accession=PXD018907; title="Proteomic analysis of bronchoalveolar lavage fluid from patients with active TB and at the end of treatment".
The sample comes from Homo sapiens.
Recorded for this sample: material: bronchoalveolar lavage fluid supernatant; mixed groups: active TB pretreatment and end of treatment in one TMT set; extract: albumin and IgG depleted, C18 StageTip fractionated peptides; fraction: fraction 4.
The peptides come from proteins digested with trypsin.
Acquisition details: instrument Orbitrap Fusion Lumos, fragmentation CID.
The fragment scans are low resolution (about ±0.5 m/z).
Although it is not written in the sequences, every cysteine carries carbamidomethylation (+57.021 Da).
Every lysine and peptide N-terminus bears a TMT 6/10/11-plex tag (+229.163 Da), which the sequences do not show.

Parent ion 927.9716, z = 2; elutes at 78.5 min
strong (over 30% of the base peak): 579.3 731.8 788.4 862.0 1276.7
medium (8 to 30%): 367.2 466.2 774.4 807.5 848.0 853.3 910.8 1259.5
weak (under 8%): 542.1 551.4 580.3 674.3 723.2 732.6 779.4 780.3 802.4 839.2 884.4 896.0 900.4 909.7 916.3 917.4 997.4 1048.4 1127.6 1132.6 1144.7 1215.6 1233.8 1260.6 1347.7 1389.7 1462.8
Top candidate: HVIPMNPNTNDLFN
Match confidence: 0.99
PTMs: only the fixed ones
Bonds covered: 10 of 13
Protein match: Plastin-2 (LCP1, P13796)
Protein positions: 142-155
Species: Homo sapiens
Measured neutral mass: 1853.929 Da
Order taken from the database: P4-M5, N6-N8
Fragment ions:
ion	m/z
y6	723.2
y9	1048.4
y11	1276.7
y12	1389.7
b1	367.2
b2	466.2
b3	579.3
b5	807.5
b8	1132.6
b9	1233.8
b10	1347.7
b11	1462.8
b11++	731.8
b12++	788.4
b13++	862.0
y8-H2O	916.3
y8-NH3	917.4
y11-NH3	1259.5
b9-H2O	1215.6
a3	551.4
a5	779.4
b13-H2O++ or b13-NH3++	853.3
b3 13C	580.3
y11-NH3 13C	1260.6